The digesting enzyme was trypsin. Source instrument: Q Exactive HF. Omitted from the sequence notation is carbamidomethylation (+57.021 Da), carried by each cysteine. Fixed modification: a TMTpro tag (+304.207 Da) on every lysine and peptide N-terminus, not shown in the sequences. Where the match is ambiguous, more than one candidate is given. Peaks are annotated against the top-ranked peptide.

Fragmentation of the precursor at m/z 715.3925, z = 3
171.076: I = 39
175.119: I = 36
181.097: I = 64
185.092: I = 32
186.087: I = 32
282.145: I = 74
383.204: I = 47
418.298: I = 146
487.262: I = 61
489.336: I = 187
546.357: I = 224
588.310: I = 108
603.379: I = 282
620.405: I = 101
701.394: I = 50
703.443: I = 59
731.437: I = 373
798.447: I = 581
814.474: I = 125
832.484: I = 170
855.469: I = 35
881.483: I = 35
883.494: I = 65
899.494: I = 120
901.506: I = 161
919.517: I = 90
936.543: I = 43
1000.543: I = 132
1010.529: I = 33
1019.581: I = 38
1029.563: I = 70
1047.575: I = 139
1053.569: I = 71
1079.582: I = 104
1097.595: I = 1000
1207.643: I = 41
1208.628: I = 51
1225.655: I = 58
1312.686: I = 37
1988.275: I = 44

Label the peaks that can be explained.
mz,ion
175.119,y1
487.262,y4
588.310,y5
701.394,y6
798.447,y7
899.494,y8
1000.543,y9
1097.595,y10
1225.655,y11
1312.686,y12
418.298,b1
489.336,b2
546.357,b3
603.379,b4
731.437,b5
832.484,b6
919.517,b7
1047.575,b8
383.204,y3-NH3
881.483,y8-H2O
1079.582,y10-H2O
1207.643,y11-H2O
1208.628,y11-NH3
814.474,b6-H2O
901.506,b7-H2O
1029.563,b8-H2O
703.443,a5
1019.581,a8
185.092,SP internal
186.087,GQ internal

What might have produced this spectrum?
LAGGQTSQPTTPLTSPQR
Est. probability: 99%

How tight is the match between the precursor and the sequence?
The error is -0.1 ppm, given a calculated m/z of 715.3925.

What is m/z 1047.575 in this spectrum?
The peak at m/z 1047.575 belongs to b8, i.e. the first 8 residues (LAGGQTSQ), charge 1+.